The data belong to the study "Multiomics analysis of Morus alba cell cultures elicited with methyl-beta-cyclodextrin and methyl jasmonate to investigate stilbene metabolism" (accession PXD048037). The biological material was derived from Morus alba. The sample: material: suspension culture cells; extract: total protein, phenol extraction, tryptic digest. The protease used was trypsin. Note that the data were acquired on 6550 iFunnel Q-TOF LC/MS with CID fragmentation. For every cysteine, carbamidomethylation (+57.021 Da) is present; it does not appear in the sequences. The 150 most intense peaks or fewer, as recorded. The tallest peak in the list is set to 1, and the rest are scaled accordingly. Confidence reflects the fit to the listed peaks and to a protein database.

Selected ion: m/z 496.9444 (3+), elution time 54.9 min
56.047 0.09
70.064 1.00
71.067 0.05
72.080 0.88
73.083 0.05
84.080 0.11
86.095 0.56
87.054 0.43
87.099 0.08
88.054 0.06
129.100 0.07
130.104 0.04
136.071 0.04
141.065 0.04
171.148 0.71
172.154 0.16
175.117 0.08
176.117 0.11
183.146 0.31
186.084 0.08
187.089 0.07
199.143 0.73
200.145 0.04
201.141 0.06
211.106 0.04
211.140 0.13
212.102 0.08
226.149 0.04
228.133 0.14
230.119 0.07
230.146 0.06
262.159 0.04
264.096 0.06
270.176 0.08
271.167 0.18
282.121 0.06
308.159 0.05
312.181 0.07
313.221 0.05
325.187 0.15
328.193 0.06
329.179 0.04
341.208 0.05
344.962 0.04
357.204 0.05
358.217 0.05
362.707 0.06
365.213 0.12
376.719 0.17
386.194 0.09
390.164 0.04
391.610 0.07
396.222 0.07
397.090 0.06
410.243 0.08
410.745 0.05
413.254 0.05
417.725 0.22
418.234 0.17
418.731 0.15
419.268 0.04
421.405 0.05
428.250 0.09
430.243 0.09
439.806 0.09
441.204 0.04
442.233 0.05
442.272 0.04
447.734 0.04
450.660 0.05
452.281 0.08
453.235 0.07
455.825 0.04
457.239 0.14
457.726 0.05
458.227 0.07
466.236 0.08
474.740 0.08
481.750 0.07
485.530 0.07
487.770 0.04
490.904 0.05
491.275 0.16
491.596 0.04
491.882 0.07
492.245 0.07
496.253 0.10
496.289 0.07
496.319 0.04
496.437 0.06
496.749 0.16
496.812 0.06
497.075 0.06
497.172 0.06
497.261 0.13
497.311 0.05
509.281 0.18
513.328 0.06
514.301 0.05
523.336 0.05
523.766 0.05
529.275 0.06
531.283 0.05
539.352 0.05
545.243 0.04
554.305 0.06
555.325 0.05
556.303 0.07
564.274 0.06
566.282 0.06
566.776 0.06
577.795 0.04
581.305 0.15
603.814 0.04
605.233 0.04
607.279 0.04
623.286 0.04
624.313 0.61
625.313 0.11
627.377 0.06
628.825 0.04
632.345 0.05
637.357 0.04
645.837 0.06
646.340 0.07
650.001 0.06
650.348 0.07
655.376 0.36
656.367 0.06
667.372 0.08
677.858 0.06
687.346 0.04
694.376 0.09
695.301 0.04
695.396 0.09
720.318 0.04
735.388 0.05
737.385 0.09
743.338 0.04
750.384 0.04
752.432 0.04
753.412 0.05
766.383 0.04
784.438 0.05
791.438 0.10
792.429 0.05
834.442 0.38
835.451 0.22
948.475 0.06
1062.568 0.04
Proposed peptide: VVAASLNPIDYK(+43.01)R (strong, 90%)
Theoretical neutral mass: 1487.8096 Da; Mass error: +1.2 ppm; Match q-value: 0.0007; Precursor neutral mass: 1487.811 Da; Stretches of unproven order: A4-S5, Y11-K12
Peaks accounted for: 70.064 -> imm(P); 72.080 -> imm(V); 199.143 -> b2; 171.148 -> a2; 624.313 -> y4; 86.095 -> imm(L/I); 87.054 -> imm(N); 834.442 -> y6; 655.376 -> b7; 417.725 -> y6++; 835.451 -> y6 isotope; 509.281 -> y3; 491.275 -> prec-NH3+++; 172.154 -> a2 isotope; 325.187 -> LNP internal; 228.133 -> LN internal; 625.313 -> y4 isotope; 737.385 -> y5; 428.250 -> b5; 474.740 -> y7++; 270.176 -> b3; 212.102 -> NP internal; 410.243 -> b5-H2O; 175.117 -> y1; 466.236 -> y7-NH3++; 87.099 -> imm(L/I) isotope; 492.245 -> y3-NH3; 646.340 -> y11++ isotope; 645.837 -> y11++; 627.377 -> a7; 566.282 -> y9-NH3++; 948.475 -> y7; 531.283 -> y8++; 73.083 -> imm(V) isotope; 71.067 -> imm(P) isotope; 735.388 -> b8-NH3; 200.145 -> b2 isotope; 752.432 -> b8; 329.179 -> VAAS internal; 637.357 -> b7-H2O; 607.279 -> y4-NH3